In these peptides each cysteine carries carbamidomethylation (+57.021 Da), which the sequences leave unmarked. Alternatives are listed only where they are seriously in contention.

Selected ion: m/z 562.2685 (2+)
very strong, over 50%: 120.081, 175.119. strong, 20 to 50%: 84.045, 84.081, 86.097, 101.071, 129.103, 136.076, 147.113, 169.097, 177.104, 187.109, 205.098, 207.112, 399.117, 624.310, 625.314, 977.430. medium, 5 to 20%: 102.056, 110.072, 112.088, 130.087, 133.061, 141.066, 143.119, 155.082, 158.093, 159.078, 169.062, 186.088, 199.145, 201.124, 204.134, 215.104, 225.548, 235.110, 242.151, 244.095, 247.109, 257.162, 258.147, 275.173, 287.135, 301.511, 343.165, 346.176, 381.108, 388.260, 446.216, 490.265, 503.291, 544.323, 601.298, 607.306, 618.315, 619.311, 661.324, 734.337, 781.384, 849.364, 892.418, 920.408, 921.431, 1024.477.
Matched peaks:
mz,ion
147.113,y1
275.173,y2
388.260,y3
503.291,y4
618.315,y5
781.384,y6
1024.477,y8
215.104,b2
343.165,b3
849.364,b7
977.430,b8
129.103,y1-H2O
130.087,y1-NH3
257.162,y2-H2O
258.147,y2-NH3
601.298,y5-NH3
892.418,y7-NH3
446.216,y7-H2O 2+
187.109,a2
84.045,imm Q-NH3
84.081,imm K-NH3
86.097,imm L/I
101.071,imm Q
136.076,imm Y
Peptide candidates:
- VDQYDDLQK	99%
Modified residues: none | Formula: C48H74N12O19 | Calculated monoisotopic mass: 1122.5193 Da | Precursor error: +2.8 ppm | Bond coverage: 8 of 8 | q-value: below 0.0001 | Neutral mass: 1122.522 Da

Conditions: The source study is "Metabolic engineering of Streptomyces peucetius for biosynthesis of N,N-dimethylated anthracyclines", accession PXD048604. The sample under study is from Streptomyces peucetius subsp. caesius. Protease for the digest: trypsin. Fragmentation: HCD; instrument: Q Exactive HF.